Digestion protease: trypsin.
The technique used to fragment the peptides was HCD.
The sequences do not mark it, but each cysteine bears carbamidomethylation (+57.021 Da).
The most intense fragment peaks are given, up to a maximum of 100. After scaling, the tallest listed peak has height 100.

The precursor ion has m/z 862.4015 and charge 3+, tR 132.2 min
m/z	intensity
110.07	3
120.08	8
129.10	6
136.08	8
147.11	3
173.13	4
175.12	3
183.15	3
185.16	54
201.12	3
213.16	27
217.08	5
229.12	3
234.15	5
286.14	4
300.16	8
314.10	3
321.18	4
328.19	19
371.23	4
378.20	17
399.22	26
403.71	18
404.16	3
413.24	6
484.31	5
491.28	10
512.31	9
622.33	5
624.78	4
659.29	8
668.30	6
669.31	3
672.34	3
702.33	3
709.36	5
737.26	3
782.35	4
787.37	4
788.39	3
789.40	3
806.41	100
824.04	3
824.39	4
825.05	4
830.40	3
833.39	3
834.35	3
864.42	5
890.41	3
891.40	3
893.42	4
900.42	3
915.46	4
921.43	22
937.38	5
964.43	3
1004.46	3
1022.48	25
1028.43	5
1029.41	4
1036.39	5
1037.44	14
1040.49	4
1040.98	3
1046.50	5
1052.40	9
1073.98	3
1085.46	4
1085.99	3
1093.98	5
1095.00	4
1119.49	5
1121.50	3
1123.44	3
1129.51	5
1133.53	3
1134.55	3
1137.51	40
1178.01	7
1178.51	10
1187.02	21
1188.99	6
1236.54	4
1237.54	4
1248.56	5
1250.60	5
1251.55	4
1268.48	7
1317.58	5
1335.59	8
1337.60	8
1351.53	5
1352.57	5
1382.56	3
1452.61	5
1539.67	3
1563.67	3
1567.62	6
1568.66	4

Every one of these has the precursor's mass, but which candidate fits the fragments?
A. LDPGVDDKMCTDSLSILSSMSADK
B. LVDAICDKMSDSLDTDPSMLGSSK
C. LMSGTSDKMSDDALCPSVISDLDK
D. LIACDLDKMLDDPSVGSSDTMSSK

The answer is B, LVDAICDKMSDSLDTDPSMLGSSK.

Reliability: confident
Explained peaks:
mz,ion
129.10,y1-H2O
147.11,y1
173.13,int SL-CO
185.16,a2
201.12,int SL
213.16,b2
217.08,int DT
229.12,int LD
234.15,y2
286.14,int VDA
300.16,int DAI
321.18,y3
328.19,b3
371.23,a4
378.20,y4
399.22,b4
403.71,y8++
404.16,int CDK
484.31,a5
491.28,y5
512.31,b5
622.33,y6
624.78,b11++
659.29,b12-H2O++
668.30,b12++
669.31,y13++
672.34,b6
709.36,y7
782.35,b14++
787.37,b7
788.39,y8-H2O
806.41,y8
890.41,b16++
891.40,y17-NH3++
915.46,b8
921.43,y9
1004.46,y10-H2O
1022.48,y10
1028.43,y19-H2O++
1037.44,y19++
1046.50,b9
1085.46,y20-NH3++
1093.98,y20++
1119.49,y11-H2O
1129.51,y21++
1133.53,b10
1137.51,y11
1178.01,y22-H2O++
1178.51,y22-NH3++
1187.02,y22++
1236.54,y23++
1248.56,b11
1250.60,y12
1317.58,b12-H2O
1335.59,b12
1539.67,y15